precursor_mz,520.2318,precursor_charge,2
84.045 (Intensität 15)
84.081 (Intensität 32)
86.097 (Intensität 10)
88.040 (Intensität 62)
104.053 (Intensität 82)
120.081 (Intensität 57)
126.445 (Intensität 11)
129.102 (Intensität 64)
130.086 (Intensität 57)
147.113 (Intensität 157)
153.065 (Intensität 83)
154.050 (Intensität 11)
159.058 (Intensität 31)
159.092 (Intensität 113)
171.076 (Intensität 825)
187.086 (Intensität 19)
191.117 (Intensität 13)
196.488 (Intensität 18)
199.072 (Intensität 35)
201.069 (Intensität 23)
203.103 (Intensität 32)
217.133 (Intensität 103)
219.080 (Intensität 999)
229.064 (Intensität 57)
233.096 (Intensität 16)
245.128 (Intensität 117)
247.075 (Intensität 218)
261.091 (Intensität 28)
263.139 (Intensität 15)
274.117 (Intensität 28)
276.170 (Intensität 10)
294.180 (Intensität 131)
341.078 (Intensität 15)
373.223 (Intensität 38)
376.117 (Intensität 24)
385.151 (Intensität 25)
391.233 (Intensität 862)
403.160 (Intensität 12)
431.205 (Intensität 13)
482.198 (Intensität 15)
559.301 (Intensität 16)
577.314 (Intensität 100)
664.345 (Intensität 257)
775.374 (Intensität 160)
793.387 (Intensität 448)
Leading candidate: DMESWPFK (confidence 0.99)
Chemical formula: C48H66N10O14S
Monoisotopic mass: 1038.4481 Da
Mass error: +0.9 ppm
Share of listed intensity explained: 79%
Bonds covered: 6 of 7
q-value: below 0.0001
Protein's organism: Sordaria macrospora
Residues the ladder does not order: D1-M2
Explained peaks:
84.045 (Intensität 15) immonium E-H2O
84.081 (Intensität 32) immonium K-NH3
86.097 (Intensität 10) unknown
88.040 (Intensität 62) a1+
104.053 (Intensität 82) immonium M
120.081 (Intensität 57) immonium F
126.445 (Intensität 11) unknown
129.102 (Intensität 64) y1-H2O+
130.086 (Intensität 57) y1-NH3+
147.113 (Intensität 157) y1+
153.065 (Intensität 83) unknown
154.050 (Intensität 11) unknown
159.058 (Intensität 31) unknown
159.092 (Intensität 113) immonium W
171.076 (Intensität 825) unknown
187.086 (Intensität 19) unknown
191.117 (Intensität 13) unknown
196.488 (Intensität 18) unknown
199.072 (Intensität 35) unknown
201.069 (Intensität 23) unknown
203.103 (Intensität 32) unknown
217.133 (Intensität 103) int PF-CO
219.080 (Intensität 999) a2+
229.064 (Intensität 57) b2-H2O+
233.096 (Intensität 16) int ME-CO
245.128 (Intensität 117) int PF
247.075 (Intensität 218) b2+
261.091 (Intensität 28) int ME
263.139 (Intensität 15) unknown
274.117 (Intensität 28) int SW
276.170 (Intensität 10) y2-H2O+
294.180 (Intensität 131) y2+
341.078 (Intensität 15) unknown
373.223 (Intensität 38) y3-H2O+
376.117 (Intensität 24) b3+
385.151 (Intensität 25) int ESW-H2O
391.233 (Intensität 862) y3+
403.160 (Intensität 12) int ESW
431.205 (Intensität 13) int WPF
482.198 (Intensität 15) unknown
559.301 (Intensität 16) y4-H2O+
577.314 (Intensität 100) y4+
664.345 (Intensität 257) y5+
775.374 (Intensität 160) y6-H2O+
793.387 (Intensität 448) y6+

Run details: Sample origin: Sordaria macrospora. Recorded for this sample: strain: R19027 (wild type); genotype: wild type; genome: PRJNA391581; material: mycelium; time: 7 days; medium: BMM liquid medium; method: trypsin digestion, pH 8. The protein sample was treated with trypsin for digestion.